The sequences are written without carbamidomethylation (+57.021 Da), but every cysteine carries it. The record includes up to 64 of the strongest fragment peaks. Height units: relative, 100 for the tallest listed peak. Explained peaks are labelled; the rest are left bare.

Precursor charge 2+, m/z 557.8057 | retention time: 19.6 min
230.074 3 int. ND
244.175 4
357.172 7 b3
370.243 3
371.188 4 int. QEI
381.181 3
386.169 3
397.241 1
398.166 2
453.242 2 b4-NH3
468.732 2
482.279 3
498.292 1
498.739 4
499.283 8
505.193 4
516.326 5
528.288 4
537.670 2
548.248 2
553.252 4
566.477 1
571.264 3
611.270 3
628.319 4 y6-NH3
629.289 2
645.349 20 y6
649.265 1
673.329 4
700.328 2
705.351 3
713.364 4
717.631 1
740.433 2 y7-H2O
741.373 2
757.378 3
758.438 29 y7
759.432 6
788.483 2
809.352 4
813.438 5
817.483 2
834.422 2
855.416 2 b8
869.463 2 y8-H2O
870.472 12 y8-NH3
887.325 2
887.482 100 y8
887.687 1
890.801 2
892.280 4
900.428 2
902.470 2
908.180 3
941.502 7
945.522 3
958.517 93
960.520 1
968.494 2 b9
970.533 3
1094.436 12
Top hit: VQEIVGNDIK
Reliability: 98%
Modified residues: none
Explained intensity: 44%
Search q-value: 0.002
Protein: Peroxin-3 (PDIGIT_LOCUS6645, A0A9W4UEL7)
Protein positions: 496-505
Measured neutral mass: 1113.597 Da
Stretches of unproven order: V1-Q2, V5-D8

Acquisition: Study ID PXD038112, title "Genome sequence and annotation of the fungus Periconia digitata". The analysed material came from Periconia digitata. For digestion, trypsin was used. The experiment used timsTOF Pro as its mass spectrometer.